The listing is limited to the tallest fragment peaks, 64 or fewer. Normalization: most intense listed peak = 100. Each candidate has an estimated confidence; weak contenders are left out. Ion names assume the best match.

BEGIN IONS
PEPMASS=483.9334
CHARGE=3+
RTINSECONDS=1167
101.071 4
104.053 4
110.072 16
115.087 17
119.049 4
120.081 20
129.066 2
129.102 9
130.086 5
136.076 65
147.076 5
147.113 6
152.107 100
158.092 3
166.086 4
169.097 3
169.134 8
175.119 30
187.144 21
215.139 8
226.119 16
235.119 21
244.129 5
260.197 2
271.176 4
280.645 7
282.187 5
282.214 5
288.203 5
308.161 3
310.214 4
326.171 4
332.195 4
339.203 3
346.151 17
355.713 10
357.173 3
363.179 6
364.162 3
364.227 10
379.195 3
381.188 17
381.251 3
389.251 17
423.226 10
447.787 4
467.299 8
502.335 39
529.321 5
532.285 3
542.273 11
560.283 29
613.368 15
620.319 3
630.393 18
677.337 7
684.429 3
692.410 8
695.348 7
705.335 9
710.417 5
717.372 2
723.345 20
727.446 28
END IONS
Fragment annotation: {"175.119": "y1+", "288.203": "y2+", "389.251": "y3+", "502.335": "y4+", "630.393": "y5+", "727.446": "y6+", "364.227": "y6++", "235.119": "b2+", "364.162": "b3+", "560.283": "b4+", "280.645": "b4++", "723.345": "b5+", "158.092": "y1-NH3+", "271.176": "y2-NH3+", "613.368": "y5-NH3+", "710.417": "y6-NH3+", "355.713": "y6-NH3++", "346.151": "b3-H2O+", "542.273": "b4-H2O+", "705.335": "b5-H2O+", "532.285": "a4+", "695.348": "a5+", "187.144": "int LT-CO", "215.139": "int LT", "226.119": "int PQ", "308.161": "int EK[+68.0262]-H2O", "326.171": "int EK[+68.0262]", "339.203": "int PQL", "423.226": "int PEK[+68.0262]", "101.071": "imm. Q", "110.072": "imm. H", "136.076": "imm. Y"}
Proposed peptide: HPEK[+68.0262]YPQLTIR (confidence 99%)
Modified residues: crotonylation on K4
Molecular formula: C67H104N18O18
Precursor mass error: +0.5 ppm
Share of listed intensity explained: 62%
Backbone bonds with an ion: 9 of 10
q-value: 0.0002
Precursor neutral mass: 1448.778 Da

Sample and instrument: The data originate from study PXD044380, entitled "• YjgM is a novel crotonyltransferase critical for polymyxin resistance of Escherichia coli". The origin of the sample is Escherichia coli. Sample conditions: material: whole-cell protein; genotype: wild type; extract: crotonyl-lysine peptide enrichment. The protease used was trypsin. How were the spectra acquired? On Q Exactive, using HCD.